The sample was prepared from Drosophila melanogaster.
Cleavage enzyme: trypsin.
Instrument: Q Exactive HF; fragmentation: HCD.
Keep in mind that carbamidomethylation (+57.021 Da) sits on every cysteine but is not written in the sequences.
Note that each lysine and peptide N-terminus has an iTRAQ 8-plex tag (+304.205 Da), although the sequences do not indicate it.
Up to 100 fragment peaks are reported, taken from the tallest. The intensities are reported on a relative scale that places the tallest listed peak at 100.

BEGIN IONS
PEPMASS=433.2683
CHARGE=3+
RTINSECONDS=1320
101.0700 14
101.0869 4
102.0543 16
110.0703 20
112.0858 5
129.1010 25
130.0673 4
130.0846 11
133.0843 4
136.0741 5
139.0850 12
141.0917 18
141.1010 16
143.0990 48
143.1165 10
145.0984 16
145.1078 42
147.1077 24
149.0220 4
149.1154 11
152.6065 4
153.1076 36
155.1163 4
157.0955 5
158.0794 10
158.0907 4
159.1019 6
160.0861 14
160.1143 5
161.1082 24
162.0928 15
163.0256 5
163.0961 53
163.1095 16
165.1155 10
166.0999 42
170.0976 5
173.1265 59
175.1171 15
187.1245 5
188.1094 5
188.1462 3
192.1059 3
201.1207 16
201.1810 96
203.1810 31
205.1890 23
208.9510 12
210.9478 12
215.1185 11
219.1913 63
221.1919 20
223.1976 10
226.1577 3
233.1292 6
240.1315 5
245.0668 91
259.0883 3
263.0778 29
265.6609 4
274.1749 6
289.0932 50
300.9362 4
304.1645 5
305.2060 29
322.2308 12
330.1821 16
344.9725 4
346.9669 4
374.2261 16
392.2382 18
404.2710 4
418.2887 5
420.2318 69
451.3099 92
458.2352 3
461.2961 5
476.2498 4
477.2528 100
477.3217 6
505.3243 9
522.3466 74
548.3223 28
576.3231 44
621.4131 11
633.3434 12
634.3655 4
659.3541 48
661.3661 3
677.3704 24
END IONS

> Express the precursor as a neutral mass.
1296.783 Da; that is (m/z − 1.00728) times 3.

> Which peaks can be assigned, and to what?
{"477.2528": "b2", "451.3099": "y1", "522.3466": "y2", "420.2318": "b1", "659.3541": "b4-18", "576.3231": "b3", "305.2060": "cleaved tag", "548.3223": "a3", "677.3704": "b4", "392.2382": "a1", "621.4131": "y3", "505.3243": "y2-17", "226.1577": "y1^2"}

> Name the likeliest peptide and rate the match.
- DGVTVAK, 0.99